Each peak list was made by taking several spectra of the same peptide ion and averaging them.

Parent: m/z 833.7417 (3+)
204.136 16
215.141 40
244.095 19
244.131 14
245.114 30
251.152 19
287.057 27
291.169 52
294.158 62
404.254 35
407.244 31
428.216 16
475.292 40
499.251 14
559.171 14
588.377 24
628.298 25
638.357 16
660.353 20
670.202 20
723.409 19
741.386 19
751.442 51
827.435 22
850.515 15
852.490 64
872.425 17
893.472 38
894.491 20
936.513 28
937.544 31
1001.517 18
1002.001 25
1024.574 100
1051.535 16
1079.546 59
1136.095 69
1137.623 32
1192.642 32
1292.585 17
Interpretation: AIDQAELM(ox)ADC(cam)QISSVYLALSGK
Reliability: high
Formula: C106H175N27O38S2 | Theoretical neutral mass: 2498.2033 Da | Explained intensity: 36% | Backbone bonds with an ion: 13 of 22 | From protein: Cell division protein FtsA (ftsA, P0ABH0) | Species: Escherichia coli | Order not shown by the fragments: A1-Q4, M8-I13, G22-K23
Labelled peaks: y10 (1024.57); y3 (291.17); y7 (751.44); y5 (475.29); y4 (404.25); y9 (937.54); b6 (628.30); y6 (588.38); b7 (741.39); b4 (428.22); y2 (204.14); y8 (850.52); b5 (499.25)

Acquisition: The sample was obtained from Escherichia coli. Dissociation method: HCD.